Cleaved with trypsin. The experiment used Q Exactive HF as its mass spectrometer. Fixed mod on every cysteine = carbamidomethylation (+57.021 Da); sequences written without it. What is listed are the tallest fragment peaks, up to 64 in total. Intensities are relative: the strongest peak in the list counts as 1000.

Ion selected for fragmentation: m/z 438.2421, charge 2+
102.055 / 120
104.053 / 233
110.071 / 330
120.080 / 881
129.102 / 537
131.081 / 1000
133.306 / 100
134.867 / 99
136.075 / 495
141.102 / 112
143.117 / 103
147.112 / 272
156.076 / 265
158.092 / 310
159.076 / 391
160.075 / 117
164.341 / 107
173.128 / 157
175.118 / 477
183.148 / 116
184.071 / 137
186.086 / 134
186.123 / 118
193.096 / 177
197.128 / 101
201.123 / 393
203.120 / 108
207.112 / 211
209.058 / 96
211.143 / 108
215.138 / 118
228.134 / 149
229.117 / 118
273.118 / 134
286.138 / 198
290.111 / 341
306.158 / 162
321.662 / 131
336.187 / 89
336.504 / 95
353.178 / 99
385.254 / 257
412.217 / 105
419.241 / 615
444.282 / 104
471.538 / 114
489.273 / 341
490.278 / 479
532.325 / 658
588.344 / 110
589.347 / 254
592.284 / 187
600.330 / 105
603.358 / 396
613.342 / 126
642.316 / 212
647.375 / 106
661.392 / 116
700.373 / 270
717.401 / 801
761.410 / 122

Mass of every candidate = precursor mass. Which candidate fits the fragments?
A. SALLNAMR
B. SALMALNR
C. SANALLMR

C, which is SANALLMR.

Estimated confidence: firm
Fragment ions:
immonium M: 104.05
a2+: 131.08
y1-NH3+: 158.09
b2+: 159.08
y1+: 175.12
b3+: 273.12
y2+: 306.16
y3+: 419.24
y4+: 532.33
y5+: 603.36
y6-NH3+: 700.37
y6+: 717.40